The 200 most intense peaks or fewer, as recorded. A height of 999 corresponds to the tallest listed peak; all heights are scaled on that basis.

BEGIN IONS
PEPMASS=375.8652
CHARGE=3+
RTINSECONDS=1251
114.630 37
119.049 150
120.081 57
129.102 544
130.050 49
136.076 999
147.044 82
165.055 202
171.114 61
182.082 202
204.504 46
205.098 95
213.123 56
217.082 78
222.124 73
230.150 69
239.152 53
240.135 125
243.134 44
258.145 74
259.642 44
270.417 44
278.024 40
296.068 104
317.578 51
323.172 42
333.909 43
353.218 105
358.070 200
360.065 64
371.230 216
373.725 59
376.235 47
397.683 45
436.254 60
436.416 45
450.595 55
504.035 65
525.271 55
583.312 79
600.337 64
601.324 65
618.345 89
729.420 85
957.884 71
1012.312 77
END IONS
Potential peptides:
1) KELETKQSY - secure, 99%
PTMs: none
Elemental formula: C49H80N12O18
Theoretical neutral mass: 1124.5714 Da
Precursor mass error: +2.1 ppm
Intensity explained: 42%
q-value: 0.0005
Observed mass: 1124.574 Da
Annotation: {"182.082": "y1", "525.271": "y4", "258.145": "b2", "371.230": "b3", "601.324": "b5", "729.420": "b6", "240.135": "b2-H2O", "353.218": "b3-H2O", "583.312": "b5-H2O", "230.150": "a2", "243.134": "EL internal", "136.076": "Imm-Y"}

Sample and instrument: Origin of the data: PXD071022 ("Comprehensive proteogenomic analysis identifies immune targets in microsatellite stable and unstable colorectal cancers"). Material from Homo sapiens was analysed. Frozen tumour tissue was homogenised and lysed in CHAPS. MHC I complexes were immunoprecipitated with W6/32, eluted with acid and peptides desalted on C18 stage tips. Runs used a nanoLC Aurora 25 cm C18 column with a 106 min gradient on an Orbitrap Ascend in DDA mode. The sample: material: primary tumor tissue (large intestine); clinical group: colorectal adenocarcinoma; extract: HLA class I peptides (W6/32 immunoprecipitation). The peptides were measured without protease digestion. The data come from Orbitrap Ascend.